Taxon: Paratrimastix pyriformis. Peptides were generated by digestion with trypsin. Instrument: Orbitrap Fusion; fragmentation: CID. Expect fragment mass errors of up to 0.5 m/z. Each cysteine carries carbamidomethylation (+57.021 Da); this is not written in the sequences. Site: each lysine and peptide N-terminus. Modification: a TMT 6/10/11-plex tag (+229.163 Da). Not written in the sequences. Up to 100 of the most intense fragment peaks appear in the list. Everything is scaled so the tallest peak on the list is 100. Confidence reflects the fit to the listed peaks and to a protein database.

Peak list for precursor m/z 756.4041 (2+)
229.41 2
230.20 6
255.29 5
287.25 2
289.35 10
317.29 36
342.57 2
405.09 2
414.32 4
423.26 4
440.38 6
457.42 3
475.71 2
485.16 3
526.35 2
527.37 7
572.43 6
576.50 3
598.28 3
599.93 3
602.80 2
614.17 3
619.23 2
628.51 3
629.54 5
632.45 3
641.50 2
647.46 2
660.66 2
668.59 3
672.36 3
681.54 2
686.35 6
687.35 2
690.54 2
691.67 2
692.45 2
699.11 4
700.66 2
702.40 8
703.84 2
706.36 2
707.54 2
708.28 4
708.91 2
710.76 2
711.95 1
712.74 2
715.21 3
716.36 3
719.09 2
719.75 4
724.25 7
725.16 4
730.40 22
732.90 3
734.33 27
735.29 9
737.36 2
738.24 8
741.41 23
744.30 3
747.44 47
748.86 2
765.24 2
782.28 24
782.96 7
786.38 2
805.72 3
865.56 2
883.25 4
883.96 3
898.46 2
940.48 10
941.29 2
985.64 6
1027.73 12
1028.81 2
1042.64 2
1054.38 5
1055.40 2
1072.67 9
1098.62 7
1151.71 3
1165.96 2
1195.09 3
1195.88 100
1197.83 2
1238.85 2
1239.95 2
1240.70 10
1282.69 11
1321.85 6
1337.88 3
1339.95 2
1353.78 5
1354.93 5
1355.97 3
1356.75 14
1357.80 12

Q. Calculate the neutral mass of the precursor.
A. 1510.794 Da, the result of (m/z minus 1.00728) times 2.

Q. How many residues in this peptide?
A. 14 residues.

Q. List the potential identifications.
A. SPASGTPASSPAPR (confidence 0.99)

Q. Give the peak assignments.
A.
440.38,y4
527.37,y5 +S
782.28,y8 +PAS
940.48,y10 +GT
1027.73,y11 +S
1098.62,y12 +A
1195.88,y13 +P
317.29,b1 +S
414.32,b2 +P
572.43,b4 +AS
629.54,b5 +G
730.40,b6 +T
898.46,b8 +PA
985.64,b9 +S
1072.67,b10 +S
1240.70,b12 +PA
1337.88,b13 +P
255.29,y2-NH3
423.26,y4-NH3
865.56,y9-H2O
1151.71,b11-H2O
289.35,a1
457.42,a3
702.40,a6
747.44,precursor-H2O^2
941.29,y10 iso1
1028.81,y11 iso1

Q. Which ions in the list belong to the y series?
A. y4, y5, y8, y10, y11, y12 and y13.